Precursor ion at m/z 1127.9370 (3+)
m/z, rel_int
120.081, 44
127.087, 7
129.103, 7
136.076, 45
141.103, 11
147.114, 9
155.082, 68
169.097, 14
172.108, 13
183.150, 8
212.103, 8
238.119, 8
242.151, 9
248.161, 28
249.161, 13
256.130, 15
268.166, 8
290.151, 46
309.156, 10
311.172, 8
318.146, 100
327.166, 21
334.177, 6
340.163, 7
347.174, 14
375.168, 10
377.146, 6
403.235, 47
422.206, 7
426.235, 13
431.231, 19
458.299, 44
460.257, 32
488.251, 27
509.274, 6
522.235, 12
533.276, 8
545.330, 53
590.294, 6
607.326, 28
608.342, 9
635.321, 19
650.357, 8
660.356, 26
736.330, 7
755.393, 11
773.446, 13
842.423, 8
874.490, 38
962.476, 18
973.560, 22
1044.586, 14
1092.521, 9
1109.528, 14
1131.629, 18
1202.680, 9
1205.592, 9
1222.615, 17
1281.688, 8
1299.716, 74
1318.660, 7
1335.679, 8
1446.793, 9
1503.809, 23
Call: LQGGLTYNDFLLLPGYIGFPASAVTLDSPITK 0.99
Modifications: none; Molecular formula: C159H245N35O46; Theoretical neutral mass: 3380.7908 Da; Intensity explained: 71%; Cleavages seen: 17 of 31; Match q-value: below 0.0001; Source protein: Inosine-5'-monophosphate dehydrogenase (NCU03117, Q7SFX7); Species: Neurospora crassa
Peaks accounted for: imm. F 120.081 | int(PG-28) 127.087 | y1-18 129.103 | imm. Y 136.076 | int(PA-28) 141.103 | y1 147.114 | int(PG) 155.082 | int(PA) 169.097 | int(PAS-18) 238.119 | b2 242.151 | y2 248.161 | int(PAS) 256.130 | int(LPG) 268.166 | int(PGY) 318.146 | int(PASA) 327.166 | int(GYI) 334.177 | int(NDF) 377.146 | int(PASAV) 426.235 | int(LPGY) 431.231 | y4 458.299 | int(PGYIG) 488.251 | y5 545.330 | int(PGYIGF) 635.321 | y13^2 650.357 | y6 660.356 | y7 773.446 | y8 874.490 | y9 973.560 | y10 1044.586 | b10 1109.528 | y11 1131.629 | y12 1202.680 | b11-17 1205.592 | b11 1222.615 | y13 1299.716 | b12-17 1318.660 | y14 1446.793 | y15 1503.809

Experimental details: This sample is of Neurospora crassa origin. The sample: strain: FGSC 2489; genotype: wild type; medium: Vogel's salts, pre-grown on 2% sucrose; treatment: D-xylose; dose: 2 mM; time: 2 minute. Cleaved with trypsin. Data were collected on Q Exactive.